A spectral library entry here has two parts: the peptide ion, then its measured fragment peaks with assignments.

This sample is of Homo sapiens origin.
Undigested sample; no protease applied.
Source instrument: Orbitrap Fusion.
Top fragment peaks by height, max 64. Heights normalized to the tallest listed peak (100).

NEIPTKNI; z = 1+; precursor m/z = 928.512
146.541 1
146.548 2
146.564 2
171.113 7 int(PT-CO)
173.447 2
199.072 2
199.108 16 int(PT)
212.139 3 int(TK-H2O)
216.098 12 a2
216.134 2
226.083 9
226.119 2
230.150 18 int(TK)
240.135 6
243.146 2 int(KN)
244.093 46 b2
244.166 3
246.145 7 y2
258.144 2
309.192 5 int(PTK-H2O)
315.130 3
315.240 2
315.265 2
322.139 2
327.203 61 int(PTK)
329.182 2 a3
339.166 4
340.151 3
343.161 1
357.177 25 b3
357.213 5
374.240 29 y3
419.684 2
423.236 9
424.219 8
440.287 4 int(IPTK)
441.246 31 int(PTKN)
442.230 16
459.256 9
467.260 1
468.247 2
475.288 9 y4
485.272 4
486.258 1
526.337 2
527.320 5
536.319 4
537.302 3
554.330 15 y5-H2O
555.314 21 y5-NH3
572.341 100 y5
667.417 1 y6-H2O
668.398 2 y6-NH3
683.376 1 b6
685.424 15 y6
779.404 6 b7-H2O
780.388 4 b7-NH3
797.414 2 b7
798.399 6
815.424 2
875.632 2
875.756 2
875.843 3
911.488 7 precursor-NH3
Estimated confidence: almost certain, 99%

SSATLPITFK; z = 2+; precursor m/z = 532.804
102.055 5
120.081 8 Imm-F
129.066 7
129.103 6 y1-H2O
130.087 3 y1-NH3
145.097 2 int(AT-CO)
147.077 16 a2
147.113 9 y1
155.082 2 int(AT-H2O)
157.061 16 b2-H2O
159.077 3 int(SA)
173.092 3 int(AT)
175.072 12 b2
183.077 3
183.149 9 int(LP-CO)
187.144 4 int(TL-CO)
197.128 2 int(TL-H2O)
201.124 2
211.144 9 int(LP)
215.140 4 int(TL)
221.129 5 int(TF-CO)
228.098 14 b3-H2O
242.114 4 int(SAT-H2O)
246.109 2 b3
249.124 3 int(TF)
260.124 2 int(SAT)
261.155 4
268.166 5
294.182 21 y2
303.187 4 y5^2
311.136 3
312.192 18 int(TLP)
327.203 2
329.146 11 b4-H2O
329.710 2
347.156 4 b4
355.198 2
371.229 2
377.219 2 y3-H2O
395.229 33 y3
407.266 2
413.256 2
414.235 3
424.219 2
425.276 3 int(TLPI)
431.266 3
441.250 5
442.229 2 b5-H2O
459.261 6 int(PITF)
477.272 2
508.313 7 y4
535.252 2
561.347 2
587.356 8 y5-H2O
605.367 100 y5
658.414 10
700.441 2 y6-H2O
718.450 23 y6
759.462 4
819.499 24 y7
829.485 2
872.526 5 y8-H2O
890.536 19 y8
977.570 2 y9
Estimated confidence: almost certain, 99%

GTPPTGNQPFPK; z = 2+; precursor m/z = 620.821
101.107 1 Imm-K
110.071 1
120.081 1 Imm-F
129.102 11 y1-H2O
131.081 1 a2
136.076 2
147.113 8 y1
173.093 1
173.129 6
173.443 9
196.489 1
210.124 4
213.611 1
217.133 1
226.155 6 y2-H2O
230.687 1
238.119 4 b3-H2O
244.166 42 y2
249.406 1
296.160 2 int(TPP)
315.067 2
315.092 2
315.118 2
346.671 2
391.235 2 y3
406.210 2
419.486 1
419.523 2
420.207 2
434.005 1
434.538 1
467.225 3 int(PPTGN)
471.732 2
481.204 2
484.253 4 y9-H2O^2
488.288 12 y4
493.259 31 y9^2
498.228 6 int(PTGNQ)
530.380 1
532.779 3 y10-H2O^2
541.786 100 y10^2
578.255 3
595.284 33 int(PPTGNQ)
724.349 2
730.390 2 y6
742.350 7
787.409 20 y7
794.385 2
811.411 18
821.393 3
822.378 7
839.405 39
843.814 2
852.416 2
888.458 33 y8
941.449 10
954.472 2
968.481 2 y9-NH3
985.511 70 y9
1082.566 14 y10
Estimated confidence: almost certain, 99%

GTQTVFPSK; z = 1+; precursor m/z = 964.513
141.064 5
147.113 11 y1
157.097 3 int(PS-CO)
159.076 3 b2
185.092 9 int(PS)
201.124 6 int(TV)
212.103 17 int(TQ-H2O)
213.087 4
216.135 8 y2-H2O
217.134 5 int(FP-CO)
223.108 7
230.114 10 int(TQ)
234.145 22 y2
245.129 8 int(FP)
247.144 3 int(VF)
269.125 14
287.135 10 b3
288.135 3
294.146 3
306.145 7
311.172 5 int(QTV-H2O)
313.152 5
313.188 13 y3-H2O
323.172 11
324.155 3
329.183 3 int(QTV)
331.198 100 y3
332.161 6 int(FPS)
341.183 11
343.161 5
344.157 3
348.192 3 int(TVF)
350.171 4
352.162 8
370.173 54 b4-H2O
387.203 3
388.183 35 b4
416.194 5
424.220 11
434.204 12
441.246 11
442.229 7
451.231 14
452.215 8
459.257 8 a5
460.256 15 y4-H2O
469.241 54 b5-H2O
472.220 10
478.267 74 y4
487.252 14 b5
490.231 5
499.230 3
517.241 7
535.252 3
571.289 9
572.281 3
577.336 9 y5
588.316 4
598.300 7
599.283 3
616.310 13 b6-H2O
634.320 4 b6
678.384 7 y6
946.502 3 precursor-H2O
Estimated confidence: almost certain, 99%